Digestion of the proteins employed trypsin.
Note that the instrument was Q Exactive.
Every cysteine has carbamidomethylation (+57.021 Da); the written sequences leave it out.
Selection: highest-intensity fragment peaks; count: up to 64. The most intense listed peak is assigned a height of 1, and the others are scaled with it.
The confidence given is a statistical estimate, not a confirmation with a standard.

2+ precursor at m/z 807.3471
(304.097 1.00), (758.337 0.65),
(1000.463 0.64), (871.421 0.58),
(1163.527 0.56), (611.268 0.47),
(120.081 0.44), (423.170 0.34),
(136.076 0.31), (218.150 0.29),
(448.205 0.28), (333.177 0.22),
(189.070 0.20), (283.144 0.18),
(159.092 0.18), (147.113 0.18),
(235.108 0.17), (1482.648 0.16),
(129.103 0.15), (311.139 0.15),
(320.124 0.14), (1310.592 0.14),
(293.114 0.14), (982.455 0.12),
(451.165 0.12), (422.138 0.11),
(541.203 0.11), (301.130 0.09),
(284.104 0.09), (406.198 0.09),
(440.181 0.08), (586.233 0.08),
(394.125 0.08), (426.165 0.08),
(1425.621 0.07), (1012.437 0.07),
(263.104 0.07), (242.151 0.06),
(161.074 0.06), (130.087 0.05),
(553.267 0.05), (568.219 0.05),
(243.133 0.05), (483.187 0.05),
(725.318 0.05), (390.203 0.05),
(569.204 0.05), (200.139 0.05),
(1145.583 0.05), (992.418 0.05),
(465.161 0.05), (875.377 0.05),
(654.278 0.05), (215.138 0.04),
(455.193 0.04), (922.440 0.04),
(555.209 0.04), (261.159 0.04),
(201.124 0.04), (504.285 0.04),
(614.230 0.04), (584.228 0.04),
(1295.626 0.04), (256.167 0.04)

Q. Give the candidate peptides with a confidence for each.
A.
- MGDFYELFYDDAK (confident)

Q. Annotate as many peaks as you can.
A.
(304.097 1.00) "b_3", (758.337 0.65) "y_6",
(1000.463 0.64) "y_8", (871.421 0.58) "y_7",
(1163.527 0.56) "y_9", (611.268 0.47) "y_5",
(120.081 0.44) "imm F", (423.170 0.34) "a_4",
(136.076 0.31) "imm Y", (218.150 0.29) "y_2",
(448.205 0.28) "y_4", (333.177 0.22) "y_3",
(189.070 0.20) "b_2", (283.144 0.18) "FY-28 internal",
(159.092 0.18) "none", (147.113 0.18) "y_1",
(235.108 0.17) "DF-28 internal", (1482.648 0.16) "y_12",
(129.103 0.15) "y_1-18", (311.139 0.15) "FY internal",
(320.124 0.14) "GDF internal", (1310.592 0.14) "y_10",
(293.114 0.14) "YE internal", (982.455 0.12) "y_8-18",
(451.165 0.12) "b_4", (422.138 0.11) "none",
(541.203 0.11) "none", (301.130 0.09) "none",
(284.104 0.09) "none", (406.198 0.09) "YEL internal",
(440.181 0.08) "FYE internal", (586.233 0.08) "a_5",
(394.125 0.08) "YDD internal", (426.165 0.08) "DFY internal",
(1425.621 0.07) "y_11", (1012.437 0.07) "none",
(263.104 0.07) "DF internal", (242.151 0.06) "none",
(161.074 0.06) "a_2", (130.087 0.05) "y_1-17",
(553.267 0.05) "FYEL internal", (568.219 0.05) "none",
(243.133 0.05) "EL internal", (483.187 0.05) "GDFY internal",
(725.318 0.05) "none", (390.203 0.05) "ELF internal",
(569.204 0.05) "none", (200.139 0.05) "y_2-18",
(1145.583 0.05) "none", (992.418 0.05) "none",
(465.161 0.05) "YDDA internal", (875.377 0.05) "none",
(654.278 0.05) "none", (215.138 0.04) "EL-28 internal",
(455.193 0.04) "none", (922.440 0.04) "none",
(555.209 0.04) "DFYE internal", (261.159 0.04) "LF internal",
(201.124 0.04) "y_2-17", (504.285 0.04) "none",
(614.230 0.04) "b_5", (584.228 0.04) "none",
(1295.626 0.04) "none", (256.167 0.04) "none"

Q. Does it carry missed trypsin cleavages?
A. Missed sites: 0.

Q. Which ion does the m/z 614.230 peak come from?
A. Peak m/z 614.230 -> b_5: the first 5 residues (MGDFY), charge 1+.

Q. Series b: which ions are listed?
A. b2, b3, b4 and b5.